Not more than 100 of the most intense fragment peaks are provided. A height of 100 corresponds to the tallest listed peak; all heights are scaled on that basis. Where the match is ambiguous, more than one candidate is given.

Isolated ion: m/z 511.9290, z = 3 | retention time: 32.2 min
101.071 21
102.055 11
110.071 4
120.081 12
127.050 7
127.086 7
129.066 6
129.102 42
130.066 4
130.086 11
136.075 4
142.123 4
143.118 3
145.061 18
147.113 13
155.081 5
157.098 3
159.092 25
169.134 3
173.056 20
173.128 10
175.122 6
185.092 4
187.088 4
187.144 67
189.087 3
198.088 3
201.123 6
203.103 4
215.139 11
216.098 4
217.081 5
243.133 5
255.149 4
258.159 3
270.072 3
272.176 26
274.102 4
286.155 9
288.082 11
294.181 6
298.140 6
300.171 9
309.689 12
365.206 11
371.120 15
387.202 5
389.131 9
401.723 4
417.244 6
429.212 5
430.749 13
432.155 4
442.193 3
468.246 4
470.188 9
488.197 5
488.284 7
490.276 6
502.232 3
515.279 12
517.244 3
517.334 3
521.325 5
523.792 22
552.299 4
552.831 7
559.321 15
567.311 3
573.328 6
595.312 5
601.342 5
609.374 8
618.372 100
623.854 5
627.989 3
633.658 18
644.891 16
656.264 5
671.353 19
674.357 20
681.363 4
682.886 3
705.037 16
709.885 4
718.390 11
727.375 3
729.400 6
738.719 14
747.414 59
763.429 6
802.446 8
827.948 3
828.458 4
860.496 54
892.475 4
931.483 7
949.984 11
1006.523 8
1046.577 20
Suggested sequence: DGDTVWIEPFRAK
ID confidence: 0.99
Elemental formula: C70H104N18O21
Mass error: +1.8 ppm
Explained intensity: 58%
Backbone bonds with an ion: 9 of 12
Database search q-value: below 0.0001
Measured neutral mass: 1532.765 Da
Peak annotations:
immonium E 102.055
immonium F 120.081
y1-H2O 129.102
y1-NH3 130.086
a2 145.061
y1 147.113
immonium W 159.092
b2 173.056
int(DT-CO) 189.087
y2-NH3 201.123
int(DT) 217.081
int(IE) 243.133
int(VW-CO) 258.159
b3-H2O 270.072
int(WI-CO) 272.176
int(GDT) 274.102
int(VW) 286.155
b3 288.082
int(WI) 300.171
y5 2+ 309.689
y6-H2O 2+ 365.206
b4-H2O 371.120
int(TVW) 387.202
b4 389.131
int(WIE) 429.212
y7 2+ 430.749
b5-H2O 470.188
b5 488.197
int(DTVW) 502.232
y8-NH3 2+ 515.279
y4 521.325
y8 2+ 523.792
y9 2+ 573.328
y5-NH3 601.342
y5 618.372
y10 2+ 623.854
b6-H2O 656.264
y11 2+ 681.363
y6-H2O 729.400
y6 747.414
y7 860.496
y8 1046.577
Probable second peptide in the scan: TIGATTLDEYRKYIEKDAALER, charge 5, m/z 512.07; its peaks: b2 215.139, y3 417.244, y4 488.284, y5 559.321, y7 802.446, y8 931.483

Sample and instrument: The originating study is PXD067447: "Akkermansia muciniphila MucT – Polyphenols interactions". The sample comes from Akkermansia muciniphila ATCC BAA-835. Recorded for this sample: strain: MucT (ATCC BAA-835); material: cells; medium: basal medium; treatment: vehicle control; time: 12 h. Peptides were produced with trypsin as the protease. MS2 spectra: HCD, acquired on Orbitrap Exploris 480.